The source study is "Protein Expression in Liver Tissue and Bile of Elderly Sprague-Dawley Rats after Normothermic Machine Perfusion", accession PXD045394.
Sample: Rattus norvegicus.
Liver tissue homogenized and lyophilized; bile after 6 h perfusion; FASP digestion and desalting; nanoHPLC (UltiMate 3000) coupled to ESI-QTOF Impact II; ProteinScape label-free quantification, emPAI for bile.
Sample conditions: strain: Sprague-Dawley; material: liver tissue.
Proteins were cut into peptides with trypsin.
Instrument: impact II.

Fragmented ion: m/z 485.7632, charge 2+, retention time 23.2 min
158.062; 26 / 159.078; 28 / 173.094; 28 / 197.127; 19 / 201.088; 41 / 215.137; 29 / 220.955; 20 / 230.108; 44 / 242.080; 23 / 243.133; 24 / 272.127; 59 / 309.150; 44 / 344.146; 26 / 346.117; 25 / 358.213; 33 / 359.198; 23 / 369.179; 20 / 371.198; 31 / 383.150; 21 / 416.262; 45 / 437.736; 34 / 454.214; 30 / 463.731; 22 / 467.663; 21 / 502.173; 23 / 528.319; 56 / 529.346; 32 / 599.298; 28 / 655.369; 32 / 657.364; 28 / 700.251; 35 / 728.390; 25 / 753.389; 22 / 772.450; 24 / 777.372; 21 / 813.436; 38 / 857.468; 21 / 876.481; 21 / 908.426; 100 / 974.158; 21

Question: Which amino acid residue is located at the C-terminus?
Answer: That is asparagine (N).

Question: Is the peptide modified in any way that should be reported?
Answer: No, nothing to report.

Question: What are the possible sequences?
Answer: ELAEAVKPN
Confidence: near certain, 98%

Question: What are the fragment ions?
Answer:
  528.319 y5
  358.213 y3
  215.137 a2
  657.364 y6
  728.390 y7
  243.133 b2

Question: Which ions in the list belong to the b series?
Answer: b2.

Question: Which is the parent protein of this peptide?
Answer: Beta-ureidopropionase (Upb1, Q03248), residues 368 to 376.